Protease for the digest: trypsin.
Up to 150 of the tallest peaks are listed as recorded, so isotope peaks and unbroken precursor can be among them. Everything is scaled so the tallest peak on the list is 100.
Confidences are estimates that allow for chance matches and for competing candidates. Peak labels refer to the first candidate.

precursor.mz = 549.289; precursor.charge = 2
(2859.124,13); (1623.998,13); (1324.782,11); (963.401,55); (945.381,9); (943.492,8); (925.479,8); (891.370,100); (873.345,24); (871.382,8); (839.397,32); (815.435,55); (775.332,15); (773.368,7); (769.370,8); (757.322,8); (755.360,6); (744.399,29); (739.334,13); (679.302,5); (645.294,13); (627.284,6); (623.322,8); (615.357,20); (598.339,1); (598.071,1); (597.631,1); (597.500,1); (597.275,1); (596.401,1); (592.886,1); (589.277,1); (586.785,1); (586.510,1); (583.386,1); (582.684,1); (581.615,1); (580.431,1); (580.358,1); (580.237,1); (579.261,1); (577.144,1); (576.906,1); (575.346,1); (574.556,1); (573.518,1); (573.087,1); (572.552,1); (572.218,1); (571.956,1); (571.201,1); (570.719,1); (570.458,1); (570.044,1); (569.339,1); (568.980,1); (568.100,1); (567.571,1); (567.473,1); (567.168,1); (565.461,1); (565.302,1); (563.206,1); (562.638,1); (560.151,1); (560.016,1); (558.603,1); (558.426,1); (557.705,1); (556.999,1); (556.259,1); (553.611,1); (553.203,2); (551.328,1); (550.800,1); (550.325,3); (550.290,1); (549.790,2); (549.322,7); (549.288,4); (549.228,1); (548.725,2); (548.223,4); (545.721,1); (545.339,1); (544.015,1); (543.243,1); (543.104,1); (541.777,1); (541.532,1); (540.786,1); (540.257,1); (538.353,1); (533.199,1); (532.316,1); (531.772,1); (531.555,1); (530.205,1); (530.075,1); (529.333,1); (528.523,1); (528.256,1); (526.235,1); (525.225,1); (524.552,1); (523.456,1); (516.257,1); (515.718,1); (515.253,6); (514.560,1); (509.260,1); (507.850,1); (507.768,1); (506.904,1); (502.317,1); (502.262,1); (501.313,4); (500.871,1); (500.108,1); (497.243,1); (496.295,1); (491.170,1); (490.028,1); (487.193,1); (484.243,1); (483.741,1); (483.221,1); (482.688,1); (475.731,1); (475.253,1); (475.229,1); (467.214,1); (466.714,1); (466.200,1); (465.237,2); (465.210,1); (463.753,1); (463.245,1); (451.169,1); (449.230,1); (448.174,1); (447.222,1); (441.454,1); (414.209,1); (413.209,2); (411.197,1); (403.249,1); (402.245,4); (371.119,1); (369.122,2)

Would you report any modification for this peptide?
No, there is none to report.

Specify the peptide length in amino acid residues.
Residues: 10.

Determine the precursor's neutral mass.
Computed: 1096.563 Da. Method: (m/z − 1.00728) × 2.

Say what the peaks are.
402.245: y3 | 403.249: y3 13C | 463.245: y8-H2O^2 | 465.210: b5-H2O | 475.229: b9-NH3^2 | 475.731: b9-NH3^2 13C | 483.221: b5 | 483.741: b9^2 | 484.243: b9^2 13C | 501.313: y4 | 502.317: y4 13C | 549.288: precursor^2 | 549.790: precursor^2 13C | 550.290: precursor^2 13C2 | 580.237: b6-NH3 | 615.357: y5 | 679.302: b7-NH3 | 744.399: y6 | 815.435: y7 | 925.479: y8-H2O | 943.492: y8

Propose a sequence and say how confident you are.
GPQAENVNRI
Match confidence: very high